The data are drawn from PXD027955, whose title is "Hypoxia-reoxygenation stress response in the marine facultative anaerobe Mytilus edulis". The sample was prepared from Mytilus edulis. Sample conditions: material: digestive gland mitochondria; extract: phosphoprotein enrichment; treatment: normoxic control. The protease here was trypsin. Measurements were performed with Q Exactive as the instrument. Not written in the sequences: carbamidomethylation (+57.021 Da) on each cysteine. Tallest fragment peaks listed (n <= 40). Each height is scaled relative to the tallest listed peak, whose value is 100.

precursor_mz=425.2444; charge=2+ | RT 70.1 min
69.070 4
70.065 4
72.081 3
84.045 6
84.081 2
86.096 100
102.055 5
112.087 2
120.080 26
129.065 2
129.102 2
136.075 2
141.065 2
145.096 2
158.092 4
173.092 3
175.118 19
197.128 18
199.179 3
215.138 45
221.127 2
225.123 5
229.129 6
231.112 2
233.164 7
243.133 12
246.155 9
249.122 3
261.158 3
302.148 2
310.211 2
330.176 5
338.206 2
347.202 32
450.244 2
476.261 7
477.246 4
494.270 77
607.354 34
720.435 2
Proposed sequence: ELIFTAR (almost certain, 99%)
Mods: none; Molecular formula: C39H64N10O11; Error: -1.6 ppm; Matched intensity: 90%; Bond coverage: 6 of 6; Protein's organism: Mytilus edulis; Stretches of unproven order: none
Peak labels: 84.045 is Imm-E-H2O | 86.096 is Imm-L/I | 102.055 is a1+ | 112.087 is Imm-R-NH3 | 120.080 is Imm-F | 145.096 is internal-TA-CO | 158.092 is y1-NH3+ | 173.092 is internal-TA | 175.118 is y1+ | 215.138 is a2+ | 221.127 is internal-FT-CO | 225.123 is b2-H2O+ | 229.129 is y2-NH3+ | 231.112 is internal-FT-H2O | 233.164 is internal-IF-CO | 243.133 is b2+ | 246.155 is y2+ | 249.122 is internal-FT | 261.158 is internal-IF | 330.176 is y3-NH3+ | 338.206 is b3-H2O+ | 347.202 is y3+ | 476.261 is y4-H2O+ | 477.246 is y4-NH3+ | 494.270 is y4+ | 607.354 is y5+ | 720.435 is y6+